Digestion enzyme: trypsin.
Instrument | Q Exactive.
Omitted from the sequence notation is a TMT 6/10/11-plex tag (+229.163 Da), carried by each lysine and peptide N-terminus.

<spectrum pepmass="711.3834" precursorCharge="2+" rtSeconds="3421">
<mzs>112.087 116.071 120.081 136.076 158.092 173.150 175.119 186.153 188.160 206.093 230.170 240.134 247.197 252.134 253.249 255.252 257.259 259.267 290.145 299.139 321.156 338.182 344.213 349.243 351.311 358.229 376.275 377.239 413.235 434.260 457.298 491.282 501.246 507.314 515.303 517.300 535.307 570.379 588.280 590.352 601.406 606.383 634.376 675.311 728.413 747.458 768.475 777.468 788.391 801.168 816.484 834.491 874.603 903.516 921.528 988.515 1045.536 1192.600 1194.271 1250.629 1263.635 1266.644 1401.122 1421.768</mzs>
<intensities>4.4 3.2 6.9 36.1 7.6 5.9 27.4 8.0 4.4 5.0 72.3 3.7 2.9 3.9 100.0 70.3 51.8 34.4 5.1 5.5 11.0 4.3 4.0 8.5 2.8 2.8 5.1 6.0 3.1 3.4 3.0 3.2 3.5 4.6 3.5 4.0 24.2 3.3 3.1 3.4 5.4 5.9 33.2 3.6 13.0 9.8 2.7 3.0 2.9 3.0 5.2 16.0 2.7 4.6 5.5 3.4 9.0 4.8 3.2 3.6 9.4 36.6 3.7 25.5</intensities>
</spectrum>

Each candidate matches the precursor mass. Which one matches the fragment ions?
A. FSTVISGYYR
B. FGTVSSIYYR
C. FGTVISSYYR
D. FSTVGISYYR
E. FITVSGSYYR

C.

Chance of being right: 99%
Fragment ions:
112.09,R-NH3 immonium
120.08,F immonium
136.08,Y immonium
158.09,y1-NH3+
175.12,y1+
230.17,cleaved tag
321.16,y2-NH3+
338.18,y2+
349.24,a1+
377.24,b1+
434.26,b2+
501.25,y3+
507.31,a3+
517.30,b3-H2O+
535.31,b3+
588.28,y4+
606.38,a4+
634.38,b4+
675.31,y5+
747.46,b5+
788.39,y6+
816.48,b6-H2O+
834.49,b6+
903.52,b7-H2O+
921.53,b7+
988.52,y8+
1045.54,y9+
1421.77,precursor+